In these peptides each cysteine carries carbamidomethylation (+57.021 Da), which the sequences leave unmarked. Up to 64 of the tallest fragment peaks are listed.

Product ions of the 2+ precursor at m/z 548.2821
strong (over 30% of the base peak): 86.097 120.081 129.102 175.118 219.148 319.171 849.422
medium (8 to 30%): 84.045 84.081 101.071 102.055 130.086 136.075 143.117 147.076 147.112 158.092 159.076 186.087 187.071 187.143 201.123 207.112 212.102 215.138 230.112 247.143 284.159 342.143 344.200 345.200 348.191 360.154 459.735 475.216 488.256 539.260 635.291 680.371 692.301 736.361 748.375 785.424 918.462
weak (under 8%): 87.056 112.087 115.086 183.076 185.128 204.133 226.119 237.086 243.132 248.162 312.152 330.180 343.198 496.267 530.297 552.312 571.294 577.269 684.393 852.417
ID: FVTLM(+15.99)GQGAR (prob. 99%)
Modified residues: oxidation on M5; Formula: C47H78N14O14S; Calculated mass: 1094.5543 Da; Mass error: -4.2 ppm; Backbone bonds with an ion: 5 of 9; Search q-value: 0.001; Measured neutral mass: 1094.550 Da; Residues whose order the peaks leave open: F1-V2, G6-A9
Explained peaks: Q-NH3 immonium at 84.045, L/I immonium at 86.097, Q immonium at 101.071, R-NH3 immonium at 112.087, F immonium at 120.081, y1-NH3 at 158.092, y1 at 175.118, a2 at 219.148, b2 at 247.143, b3-H2O at 330.180, b3 at 348.191, y5 at 488.256, y6-CH4SO at 571.294, y6 at 635.291, y7 at 748.375, y8-CH4SO at 785.424, y8 at 849.422

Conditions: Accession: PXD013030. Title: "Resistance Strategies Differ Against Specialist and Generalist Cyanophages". Experimental condition: organism: Synechococcus; treatment: cyanophage infection. Digestion was done with trypsin. The instrument in this experiment was Q Exactive; ions were fragmented by HCD.